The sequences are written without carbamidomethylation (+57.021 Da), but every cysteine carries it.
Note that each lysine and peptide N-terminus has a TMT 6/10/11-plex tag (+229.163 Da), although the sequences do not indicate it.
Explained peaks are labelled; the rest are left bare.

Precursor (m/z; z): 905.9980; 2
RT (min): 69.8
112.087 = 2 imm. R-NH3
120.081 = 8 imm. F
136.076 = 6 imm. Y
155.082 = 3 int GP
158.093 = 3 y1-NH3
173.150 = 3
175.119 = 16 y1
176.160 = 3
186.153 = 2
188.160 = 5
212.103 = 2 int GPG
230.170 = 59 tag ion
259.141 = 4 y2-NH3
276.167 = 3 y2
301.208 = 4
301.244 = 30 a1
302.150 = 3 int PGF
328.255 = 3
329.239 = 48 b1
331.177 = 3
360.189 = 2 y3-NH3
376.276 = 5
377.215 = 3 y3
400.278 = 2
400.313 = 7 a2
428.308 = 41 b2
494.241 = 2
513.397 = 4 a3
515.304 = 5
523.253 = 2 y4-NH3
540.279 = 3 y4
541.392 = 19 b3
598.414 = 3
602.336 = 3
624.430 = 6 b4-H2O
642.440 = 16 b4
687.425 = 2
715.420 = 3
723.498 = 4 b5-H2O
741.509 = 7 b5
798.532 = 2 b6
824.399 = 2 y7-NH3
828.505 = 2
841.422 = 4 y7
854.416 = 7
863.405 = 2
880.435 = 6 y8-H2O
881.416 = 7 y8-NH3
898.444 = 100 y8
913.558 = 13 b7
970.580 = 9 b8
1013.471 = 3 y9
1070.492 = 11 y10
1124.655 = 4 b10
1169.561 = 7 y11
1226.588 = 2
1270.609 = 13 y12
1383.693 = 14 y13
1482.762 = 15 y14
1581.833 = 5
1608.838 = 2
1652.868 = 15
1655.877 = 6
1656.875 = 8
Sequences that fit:
  VVITVGDGPGFYTTR	confident, 99%
Share of listed intensity explained: 84%
Backbone bonds with an ion: 13 of 14
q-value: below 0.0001
From protein: Trifunctional enzyme subunit alpha, mitochondrial (Mtpalpha, Q9V397)
Protein positions: 547-561
Residues the ladder does not order: P9-G10

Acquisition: Biological source: Drosophila melanogaster. Sample conditions: extract: iPOND streptavidin pull-down of EdU-labelled nascent chromatin; multiplexed conditions: EdU pulse and thymidine chase replicates. Proteins were proteolysed with trypsin. Fragmentation mode: HCD.